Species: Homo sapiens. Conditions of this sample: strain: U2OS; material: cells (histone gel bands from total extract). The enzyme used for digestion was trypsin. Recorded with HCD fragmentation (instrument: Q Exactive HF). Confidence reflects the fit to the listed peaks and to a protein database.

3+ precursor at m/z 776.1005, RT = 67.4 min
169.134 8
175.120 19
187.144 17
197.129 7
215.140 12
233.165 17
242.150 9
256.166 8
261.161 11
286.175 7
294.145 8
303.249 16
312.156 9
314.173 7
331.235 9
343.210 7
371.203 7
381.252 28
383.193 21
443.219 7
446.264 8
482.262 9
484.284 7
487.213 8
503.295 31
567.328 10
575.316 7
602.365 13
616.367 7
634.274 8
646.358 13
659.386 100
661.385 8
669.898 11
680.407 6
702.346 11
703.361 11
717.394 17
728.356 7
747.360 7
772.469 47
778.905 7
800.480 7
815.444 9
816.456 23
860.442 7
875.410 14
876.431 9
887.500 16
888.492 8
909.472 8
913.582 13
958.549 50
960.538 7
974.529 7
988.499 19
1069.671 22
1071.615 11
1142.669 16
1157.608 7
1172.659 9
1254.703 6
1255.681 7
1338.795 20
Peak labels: {"175.12": "y1", "503.30": "y4", "602.37": "y5", "659.39": "y6", "772.47": "y7", "958.55": "y8", "1142.67": "y9", "1338.80": "y11", "669.90": "y11(2+)", "261.16": "b2", "634.27": "b5", "747.36": "b6", "875.41": "b7", "988.50": "b8", "661.39": "y11-NH3(2+)", "960.54": "y16-NH3(2+)", "233.17": "a2", "169.13": "internal PV-CO", "197.13": "internal PV", "242.15": "internal LQ", "381.25": "internal PVK(prop)", "567.33": "internal PVK(prop)W"}
Plausible peptides:
1) FIEDELQIPVK(prop)WIGVGK(prop)SR - 90%
Chemical formula: C109H172N26O30; Error: +2.7 ppm; Taxon: Homo sapiens; Order taken from the database: F1-I2, E3-E5, P9-V10, G16-S18